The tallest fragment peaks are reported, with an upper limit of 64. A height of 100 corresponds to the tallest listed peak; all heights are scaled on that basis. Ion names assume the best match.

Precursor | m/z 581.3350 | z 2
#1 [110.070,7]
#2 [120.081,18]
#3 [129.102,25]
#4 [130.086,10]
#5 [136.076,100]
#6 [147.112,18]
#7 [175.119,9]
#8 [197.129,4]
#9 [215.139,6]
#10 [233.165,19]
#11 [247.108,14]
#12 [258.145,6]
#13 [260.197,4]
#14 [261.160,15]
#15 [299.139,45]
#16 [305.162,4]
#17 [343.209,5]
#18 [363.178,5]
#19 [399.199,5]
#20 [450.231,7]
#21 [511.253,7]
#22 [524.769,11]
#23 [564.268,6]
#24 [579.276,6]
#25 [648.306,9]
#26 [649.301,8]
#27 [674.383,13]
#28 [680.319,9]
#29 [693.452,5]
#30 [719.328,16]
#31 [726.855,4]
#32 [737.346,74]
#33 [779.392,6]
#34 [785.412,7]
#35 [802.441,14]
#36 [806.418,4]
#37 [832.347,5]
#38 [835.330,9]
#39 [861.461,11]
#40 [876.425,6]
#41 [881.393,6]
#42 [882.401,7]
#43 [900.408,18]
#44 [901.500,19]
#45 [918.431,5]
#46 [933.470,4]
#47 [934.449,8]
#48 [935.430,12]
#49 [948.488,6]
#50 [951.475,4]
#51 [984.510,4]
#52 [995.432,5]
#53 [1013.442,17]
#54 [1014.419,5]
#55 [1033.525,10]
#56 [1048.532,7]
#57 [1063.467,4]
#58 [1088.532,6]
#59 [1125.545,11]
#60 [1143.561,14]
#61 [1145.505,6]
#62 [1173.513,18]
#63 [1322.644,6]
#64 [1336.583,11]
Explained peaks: 147.11 y1 +K | 260.20 y2 +I | 674.38 y6 | 802.44 y7 +Q | 261.16 b2 +IF | 129.10 y1-H2O | 130.09 y1-NH3 | 785.41 y7-NH3 | 233.17 a2 | 120.08 imm(F)
Proposed peptides:
1. IFVQANTQIK: confident, 99%
Mods: none
Chemical formula: C53H88N14O15
Theoretical neutral mass: 1160.6554 Da
Precursor mass error: +0.1 ppm
Share of listed intensity explained: 19%

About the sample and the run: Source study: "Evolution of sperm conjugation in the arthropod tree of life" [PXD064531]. Sample conditions: organism: Cuerna striata; material: spermatostyles (pooled from several males); extract: SDS-PAGE gel slice, in-gel tryptic digest; fraction: gel slice 2. Enzyme: trypsin. What were the spectra measured on? Orbitrap Fusion Lumos.